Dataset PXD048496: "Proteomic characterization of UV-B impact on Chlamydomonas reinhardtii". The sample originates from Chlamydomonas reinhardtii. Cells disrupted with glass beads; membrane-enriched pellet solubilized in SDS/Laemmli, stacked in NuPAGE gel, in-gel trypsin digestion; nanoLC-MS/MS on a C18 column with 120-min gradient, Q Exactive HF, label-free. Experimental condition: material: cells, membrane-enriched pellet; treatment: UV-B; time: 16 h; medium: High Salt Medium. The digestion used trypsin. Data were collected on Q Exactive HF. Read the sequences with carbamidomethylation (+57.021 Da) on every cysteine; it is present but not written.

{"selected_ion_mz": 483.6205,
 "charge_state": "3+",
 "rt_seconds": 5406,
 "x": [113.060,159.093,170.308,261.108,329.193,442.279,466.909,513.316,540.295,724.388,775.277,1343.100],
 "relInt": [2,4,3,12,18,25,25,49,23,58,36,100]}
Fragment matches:
329.193  y3 +GPR
442.279  y4 +L
513.316  y5 +A
724.388  b7
Proposed peptides:
* IPELEAALVALGPR	probable, 90%
Modified residues: none | Elemental formula: C66H113N17O19 | Calculated mass: 1447.8399 Da | Mass error: -0.1 ppm | Protein: 3-hydroxyisobutyryl-CoA hydrolase (CHLRE_06g278215v5, A8J8Y6) | Location: 211-224 | Order not shown by the fragments: I1-A7, L8-V9, G12-R14